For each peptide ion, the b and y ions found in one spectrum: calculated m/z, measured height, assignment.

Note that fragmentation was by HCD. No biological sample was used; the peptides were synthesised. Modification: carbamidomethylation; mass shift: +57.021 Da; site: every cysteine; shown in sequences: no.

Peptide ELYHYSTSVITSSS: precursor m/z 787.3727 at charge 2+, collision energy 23
106.050 = 3 "y1",
193.082 = 34 "y2",
243.134 = 2 "b2",
280.114 = 29 "y3",
381.162 = 67 "y4",
491.219 = 4 "b8^2",
494.246 = 28 "y5",
540.753 = 29 "b9^2",
543.256 = 5 "b4",
593.314 = 4 "y6",
597.295 = 67 "b10^2",
647.819 = 74 "b11^2",
680.346 = 3 "y7",
691.335 = 3 "b12^2",
706.320 = 8 "b5",
793.352 = 6 "b6",
894.399 = 8 "b7",
981.431 = 16 "b8",
1080.500 = 60 "b9",
1193.584 = 100 "b10",
1294.631 = 28 "b11",
1381.663 = 6 "b12"

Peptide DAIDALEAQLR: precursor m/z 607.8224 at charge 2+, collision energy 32
175.119 = 8 "y1",
187.071 = 21 "b2",
288.203 = 5 "y2",
300.155 = 18 "b3",
415.182 = 10 "b4",
416.262 = 7 "y3",
486.219 = 12 "b5",
487.299 = 28 "y4",
599.304 = 3 "b6",
616.341 = 50 "y5",
729.425 = 44 "y6",
800.462 = 40 "y7",
915.489 = 100 "y8",
1028.573 = 8 "y9"

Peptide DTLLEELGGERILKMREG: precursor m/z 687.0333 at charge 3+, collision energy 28
217.082 = 17 "b2",
330.166 = 21 "b3",
443.250 = 8 "b4",
501.797 = 3 "y8^2",
566.319 = 2 "y9^2",
572.293 = 3 "b5",
594.830 = 6 "y10^2",
620.318 = 2 "y5",
623.340 = 30 "y11^2",
679.882 = 21 "y12^2",
701.335 = 4 "b6",
744.404 = 38 "y13^2",
808.925 = 100 "y14^2",
814.419 = 1 "b7",
865.467 = 76 "y15^2",
871.441 = 1 "b8",
922.009 = 27 "y16^2"

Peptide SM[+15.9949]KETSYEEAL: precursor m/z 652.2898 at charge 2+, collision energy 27
132.102 = 28 "y1",
203.139 = 50 "y2",
235.075 = 12 "b2",
332.182 = 8 "y3",
363.170 = 4 "b3",
461.224 = 5 "y4",
486.703 = 36 "b8^2",
492.212 = 9 "b4",
551.224 = 100 "b9^2",
586.742 = 38 "b10^2",
593.260 = 15 "b5",
624.288 = 3 "y5",
680.292 = 11 "b6",
711.320 = 2 "y6",
843.355 = 21 "b7",
972.398 = 30 "b8",
1069.505 = 8 "y9",
1101.440 = 37 "b9",
1172.478 = 16 "b10"

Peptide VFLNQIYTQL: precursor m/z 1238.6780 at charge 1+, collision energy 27
247.144 = 20 "b2",
260.160 = 8 "y2",
360.228 = 18 "b3",
361.208 = 9 "y3",
474.271 = 22 "b4",
524.271 = 9 "y4",
602.330 = 100 "b5",
637.356 = 12 "y5",
715.414 = 82 "b6",
878.477 = 28 "b7",
879.457 = 4 "y7",
979.525 = 14 "b8",
1107.583 = 11 "b9"

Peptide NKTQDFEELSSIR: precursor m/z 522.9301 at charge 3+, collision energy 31
175.119 = 49 "y1",
243.145 = 9 "b2",
288.203 = 7 "y2",
294.143 = 4 "b5^2",
344.193 = 2 "b3",
367.677 = 2 "b6^2",
375.235 = 24 "y3",
432.198 = 3 "b7^2",
462.267 = 100 "y4",
472.251 = 4 "b4",
496.720 = 2 "b8^2",
575.351 = 54 "y5",
587.278 = 35 "b5",
704.394 = 51 "y6",
734.347 = 14 "b6",
833.436 = 17 "y7",
863.389 = 10 "b7",
992.432 = 15 "b8",
1105.516 = 2 "b9"

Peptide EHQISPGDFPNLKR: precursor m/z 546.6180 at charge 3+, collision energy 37
175.119 = 21 "y1",
265.674 = 2 "y4^2",
267.109 = 35 "b2",
298.145 = 1 "b5^2",
303.214 = 6 "y2",
314.200 = 36 "y5^2",
387.735 = 9 "y6^2",
395.167 = 35 "b3",
416.298 = 11 "y3",
473.759 = 2 "y8^2",
508.251 = 11 "b4",
522.285 = 16 "y9^2",
530.341 = 31 "y4",
565.801 = 4 "y10^2",
595.283 = 14 "b5",
627.394 = 100 "y5",
749.358 = 2 "b7",
774.462 = 23 "y6",
864.385 = 7 "b8",
889.489 = 6 "y7",
946.510 = 12 "y8",
1011.453 = 2 "b9",
1043.563 = 10 "y9",
1130.595 = 6 "y10"

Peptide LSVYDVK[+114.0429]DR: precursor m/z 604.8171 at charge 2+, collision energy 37
175.119 = 23 "y1",
201.123 = 22 "b2",
290.146 = 7 "y2",
300.192 = 2 "b3",
316.180 = 1 "y4^2",
455.225 = 3 "y6^2",
532.284 = 23 "y3",
631.352 = 60 "y4",
746.379 = 70 "y5",
909.442 = 100 "y6",
1008.511 = 28 "y7",
1095.543 = 27 "y8"

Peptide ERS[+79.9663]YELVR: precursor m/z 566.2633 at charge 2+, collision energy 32
175.119 = 100 "y1",
274.187 = 24 "y2",
286.151 = 23 "b2",
387.271 = 52 "y3",
501.742 = 25 "y7^2",
516.314 = 28 "y4",
679.377 = 44 "y5",
745.255 = 8 "b5",
846.376 = 5 "y6",
858.339 = 10 "b6",
957.408 = 10 "b7"

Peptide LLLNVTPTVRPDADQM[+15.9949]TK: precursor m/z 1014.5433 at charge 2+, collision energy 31
147.113 = 16 "y1",
227.175 = 100 "b2",
248.160 = 22 "y2",
340.259 = 19 "b3",
395.196 = 8 "y3",
454.302 = 30 "b4",
523.254 = 21 "y4",
553.371 = 26 "b5",
654.419 = 10 "b6",
687.838 = 12 "y12^2",
709.319 = 11 "y6",
738.362 = 17 "y13^2",
787.896 = 6 "y14^2",
844.917 = 13 "y15^2",
901.459 = 15 "y16^2",
921.398 = 6 "y8",
1107.688 = 7 "b10",
1319.768 = 21 "b12",
1374.668 = 68 "y12",
1475.716 = 41 "y13",
1505.832 = 26 "b14",
1574.784 = 8 "y14",
1633.891 = 7 "b15",
1688.827 = 7 "y15"

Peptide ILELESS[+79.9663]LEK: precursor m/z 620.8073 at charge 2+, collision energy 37
147.113 = 73 "y1",
227.175 = 100 "b2",
356.218 = 37 "b3",
389.239 = 20 "y3",
772.312 = 16 "y6",
885.396 = 21 "y7",
1014.439 = 16 "y8"

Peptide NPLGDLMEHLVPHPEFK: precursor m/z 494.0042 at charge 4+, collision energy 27
147.113 = 2 "y1",
212.103 = 8 "b2",
260.642 = 24 "y4^2",
294.181 = 17 "y2",
325.187 = 13 "b3",
368.538 = 7 "y9^3",
377.698 = 14 "y6^2",
411.552 = 5 "y10^3",
427.232 = 4 "y7^2",
455.232 = 17 "y11^3",
485.247 = 5 "b13^3",
492.927 = 31 "y12^3",
520.277 = 31 "y4",
531.269 = 11 "y13^3",
550.277 = 100 "y14^3",
552.303 = 11 "y9^2",
587.971 = 23 "y15^3",
616.825 = 8 "y10^2",
620.322 = 17 "y16^3",
682.345 = 17 "y11^2",
738.887 = 10 "y12^2",
754.388 = 22 "y6",
824.911 = 16 "y14^2",
966.541 = 4 "y8"

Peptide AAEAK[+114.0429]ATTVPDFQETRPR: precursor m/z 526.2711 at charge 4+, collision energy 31
143.081 = 6 "b2",
265.164 = 2 "y4^2",
272.124 = 2 "b3",
272.172 = 2 "y2",
343.161 = 1 "b4",
382.528 = 15 "y9^3",
467.249 = 18 "y7^2",
524.762 = 8 "y8^2",
529.320 = 1 "y4",
573.289 = 100 "y9^2",
585.299 = 2 "b5",
587.308 = 2 "y14^3",
622.823 = 6 "y10^2",
656.336 = 2 "b6",
673.347 = 9 "y11^2",
723.870 = 7 "y12^2",
757.384 = 1 "b7",
759.389 = 8 "y13^2",
858.432 = 5 "b8"